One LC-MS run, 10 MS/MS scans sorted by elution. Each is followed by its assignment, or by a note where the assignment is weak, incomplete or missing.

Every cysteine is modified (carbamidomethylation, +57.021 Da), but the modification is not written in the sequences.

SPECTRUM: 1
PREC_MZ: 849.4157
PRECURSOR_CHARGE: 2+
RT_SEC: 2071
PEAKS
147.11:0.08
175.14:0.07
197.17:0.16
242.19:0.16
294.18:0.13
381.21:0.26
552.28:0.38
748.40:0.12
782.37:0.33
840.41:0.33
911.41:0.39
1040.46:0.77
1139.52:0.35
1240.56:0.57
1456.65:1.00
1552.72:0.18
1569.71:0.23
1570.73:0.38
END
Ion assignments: 147.11 = y1; 294.18 = y2; 381.21 = y3; 552.28 = y5; 782.37 = y7; 911.41 = y8; 1040.46 = y9; 1139.52 = y10; 1240.56 = y11; 1456.65 = y13; 242.19 = b2; 840.41 = parent-H2O++
Best match: KLSETVEETEGNSFK
Confidence: 0.99
Other contenders: n/a

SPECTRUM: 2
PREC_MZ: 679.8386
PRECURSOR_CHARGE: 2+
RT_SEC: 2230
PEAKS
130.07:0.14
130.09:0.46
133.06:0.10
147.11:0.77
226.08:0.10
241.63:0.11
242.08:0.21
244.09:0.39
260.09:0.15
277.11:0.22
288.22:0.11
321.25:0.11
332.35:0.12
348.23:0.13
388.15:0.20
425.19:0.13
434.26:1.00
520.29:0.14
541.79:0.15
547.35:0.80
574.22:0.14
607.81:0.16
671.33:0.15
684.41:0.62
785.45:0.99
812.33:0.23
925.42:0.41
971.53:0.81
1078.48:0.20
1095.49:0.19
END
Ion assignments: 147.11 = y1; 434.26 = y4; 547.35 = y5; 684.41 = y6; 785.45 = y7; 971.53 = y8; 607.81 = y10++; 260.09 = b3; 388.15 = b4; 574.22 = b5; 812.33 = b7; 925.42 = b8; 130.09 = y1-NH3; 541.79 = y9-NH3++; 242.08 = b3-H2O; 1095.49 = b10-H2O; 671.33 = parent-NH3++; 244.09 = int(DQ); 425.19 = int(WTH)
Best match: GSDQWTHISTVK
Confidence: 0.99
Other contenders: n/a

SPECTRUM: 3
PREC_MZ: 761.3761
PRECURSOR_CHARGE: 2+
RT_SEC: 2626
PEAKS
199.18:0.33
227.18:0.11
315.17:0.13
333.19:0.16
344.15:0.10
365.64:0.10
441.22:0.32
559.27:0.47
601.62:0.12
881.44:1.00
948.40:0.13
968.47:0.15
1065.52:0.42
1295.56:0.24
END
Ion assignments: 559.27 = y5; 881.44 = y8; 441.22 = y8++; 968.47 = y9; 1065.52 = y10; 227.18 = b2; 199.18 = a2; 344.15 = int(LDD)
Best match: ILDDPSPPQPGEEK
Confidence: 0.90
Other contenders: n/a

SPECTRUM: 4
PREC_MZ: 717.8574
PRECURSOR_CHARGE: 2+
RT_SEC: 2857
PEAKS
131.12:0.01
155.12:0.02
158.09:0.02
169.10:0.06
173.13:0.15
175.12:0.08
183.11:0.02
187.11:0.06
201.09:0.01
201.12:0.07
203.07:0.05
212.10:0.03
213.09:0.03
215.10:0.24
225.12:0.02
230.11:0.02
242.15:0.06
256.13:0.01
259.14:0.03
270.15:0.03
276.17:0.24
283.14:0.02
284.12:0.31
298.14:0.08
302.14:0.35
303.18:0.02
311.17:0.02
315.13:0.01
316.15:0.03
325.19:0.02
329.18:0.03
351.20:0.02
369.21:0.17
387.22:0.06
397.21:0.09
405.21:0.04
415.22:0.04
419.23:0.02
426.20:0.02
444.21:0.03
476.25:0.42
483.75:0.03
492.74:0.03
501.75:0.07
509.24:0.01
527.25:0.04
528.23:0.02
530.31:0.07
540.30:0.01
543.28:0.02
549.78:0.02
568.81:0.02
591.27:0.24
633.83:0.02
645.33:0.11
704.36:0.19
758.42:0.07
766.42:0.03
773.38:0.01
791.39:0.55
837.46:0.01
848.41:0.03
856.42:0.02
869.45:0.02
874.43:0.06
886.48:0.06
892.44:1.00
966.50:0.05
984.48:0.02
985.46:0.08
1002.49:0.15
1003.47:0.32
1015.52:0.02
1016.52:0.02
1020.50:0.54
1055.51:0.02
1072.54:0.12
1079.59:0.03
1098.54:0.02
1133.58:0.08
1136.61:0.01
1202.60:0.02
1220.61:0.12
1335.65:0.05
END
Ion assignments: none
Best match: unknown
Seems to contain ions of: KKHADSVAELGEQIDNLQR/3 at m/z 717.71, with 175.12 = y1; 303.18 = y2; 530.31 = y4; 645.33 = y5; 758.42 = y6; 766.42 = b7; 837.46 = b8; 886.48 = y7; 966.50 = b9; 1015.52 = y8; 1072.54 = y9; 1079.59 = b10; 1136.61 = b11

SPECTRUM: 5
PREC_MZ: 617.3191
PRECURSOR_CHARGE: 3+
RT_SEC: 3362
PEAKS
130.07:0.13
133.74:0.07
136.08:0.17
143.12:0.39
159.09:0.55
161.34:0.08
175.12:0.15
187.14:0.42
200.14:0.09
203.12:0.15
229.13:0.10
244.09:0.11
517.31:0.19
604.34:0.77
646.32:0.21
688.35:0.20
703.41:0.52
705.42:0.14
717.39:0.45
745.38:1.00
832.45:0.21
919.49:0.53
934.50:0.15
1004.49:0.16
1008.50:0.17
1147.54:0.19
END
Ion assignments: 175.12 = y1; 517.31 = y5; 604.34 = y6; 703.41 = y7; 832.45 = y8; 919.49 = y9; 646.32 = b6; 745.38 = b7; 1147.54 = b10; 229.13 = y2-NH3; 717.39 = a7; 159.09 = imm. W
Best match: RETSTAVWSEVSATVAR
Confidence: 0.99
Other contenders: n/a

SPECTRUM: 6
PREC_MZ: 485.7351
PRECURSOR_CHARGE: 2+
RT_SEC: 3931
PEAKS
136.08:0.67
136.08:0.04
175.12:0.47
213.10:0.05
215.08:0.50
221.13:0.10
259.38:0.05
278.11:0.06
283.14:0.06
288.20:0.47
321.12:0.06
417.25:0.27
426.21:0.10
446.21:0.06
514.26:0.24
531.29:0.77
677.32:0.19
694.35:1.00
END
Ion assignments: none
Best match: unidentified

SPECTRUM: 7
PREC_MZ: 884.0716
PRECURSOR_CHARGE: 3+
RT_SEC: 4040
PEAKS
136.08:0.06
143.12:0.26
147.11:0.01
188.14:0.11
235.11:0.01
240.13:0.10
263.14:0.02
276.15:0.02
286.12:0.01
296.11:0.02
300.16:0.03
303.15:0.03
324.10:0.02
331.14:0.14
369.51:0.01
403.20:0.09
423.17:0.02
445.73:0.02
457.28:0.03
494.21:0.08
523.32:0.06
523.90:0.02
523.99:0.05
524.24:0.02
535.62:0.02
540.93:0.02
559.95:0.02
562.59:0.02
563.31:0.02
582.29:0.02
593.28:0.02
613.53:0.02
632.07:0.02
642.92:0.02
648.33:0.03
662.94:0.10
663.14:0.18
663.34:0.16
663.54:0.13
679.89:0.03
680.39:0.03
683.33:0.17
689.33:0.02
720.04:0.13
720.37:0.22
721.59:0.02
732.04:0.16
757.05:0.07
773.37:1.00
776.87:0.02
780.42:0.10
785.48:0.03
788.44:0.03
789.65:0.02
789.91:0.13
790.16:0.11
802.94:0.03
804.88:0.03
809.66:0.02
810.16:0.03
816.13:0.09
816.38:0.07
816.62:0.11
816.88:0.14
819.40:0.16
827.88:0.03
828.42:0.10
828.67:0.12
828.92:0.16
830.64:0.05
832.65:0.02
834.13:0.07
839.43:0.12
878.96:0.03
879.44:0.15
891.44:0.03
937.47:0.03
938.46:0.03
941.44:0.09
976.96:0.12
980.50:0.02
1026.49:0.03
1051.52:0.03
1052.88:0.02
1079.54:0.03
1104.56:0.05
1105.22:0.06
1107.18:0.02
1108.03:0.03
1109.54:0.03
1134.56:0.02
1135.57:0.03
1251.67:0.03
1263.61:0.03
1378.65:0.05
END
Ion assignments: none
Best match: no reliable match

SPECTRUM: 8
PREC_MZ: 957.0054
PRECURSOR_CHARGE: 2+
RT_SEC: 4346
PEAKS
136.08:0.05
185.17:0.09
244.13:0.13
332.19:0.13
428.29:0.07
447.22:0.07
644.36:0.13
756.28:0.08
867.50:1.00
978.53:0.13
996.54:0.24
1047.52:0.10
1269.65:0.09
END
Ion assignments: 332.19 = y4; 447.22 = y5; 867.50 = y9; 996.54 = y10; 1269.65 = y12; 244.13 = b2; 644.36 = b6; 978.53 = y10-H2O
Best match: KDSVTLSWEPPLIDGGAK
Confidence: 0.90
Other contenders: n/a

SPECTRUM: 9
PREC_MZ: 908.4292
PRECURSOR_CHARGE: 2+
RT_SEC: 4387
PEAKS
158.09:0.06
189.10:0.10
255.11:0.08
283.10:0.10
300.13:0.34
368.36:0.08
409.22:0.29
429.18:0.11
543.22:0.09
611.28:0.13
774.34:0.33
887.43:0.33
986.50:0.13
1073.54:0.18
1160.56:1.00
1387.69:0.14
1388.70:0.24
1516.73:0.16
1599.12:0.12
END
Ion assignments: 1387.69 = y12; 429.18 = b4; 543.22 = b5; 1160.56 = b10; 1516.73 = y13-H2O
Best match: [Gln->pyro-Glu]-QAVM[Oxidation]NSVFRQMSYAGK
Confidence: 0.60
Other contenders: n/a

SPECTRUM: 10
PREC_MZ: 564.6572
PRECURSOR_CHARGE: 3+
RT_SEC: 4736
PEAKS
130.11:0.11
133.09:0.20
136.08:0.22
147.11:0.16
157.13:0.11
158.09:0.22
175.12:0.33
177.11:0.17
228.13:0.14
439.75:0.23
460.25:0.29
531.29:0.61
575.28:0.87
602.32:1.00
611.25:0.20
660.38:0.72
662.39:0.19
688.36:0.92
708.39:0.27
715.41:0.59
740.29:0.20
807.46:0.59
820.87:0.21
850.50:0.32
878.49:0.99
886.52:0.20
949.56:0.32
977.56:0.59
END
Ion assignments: 175.12 = y1; 460.25 = y4; 531.29 = y5; 602.32 = y6; 715.41 = y7; 660.38 = b5; 807.46 = b6; 878.49 = b7; 439.75 = b7++; 977.56 = b8; 158.09 = y1-NH3; 850.50 = a7; 949.56 = a8; 136.08 = imm. Y
Best match: RVIQYFAVIAAIGDR
Confidence: 0.99
Other contenders: n/a

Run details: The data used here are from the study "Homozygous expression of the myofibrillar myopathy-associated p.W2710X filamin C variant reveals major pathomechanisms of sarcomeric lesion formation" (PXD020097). The origin of the sample is Mus musculus. Laser microdissection of type I and II soleus fiber sarcoplasm; formic acid lysis, reduction/alkylation, tryptic digestion; ~200 ng peptides on UltiMate 3000 nano LC coupled to Q Exactive, label-free DDA; Mascot search, spectral counting. Sample details: material: soleus muscle fiber sarcoplasm, laser-microdissected; extract: tryptic digest. Protein cleavage by trypsin. Measurements were performed with Q Exactive as the instrument.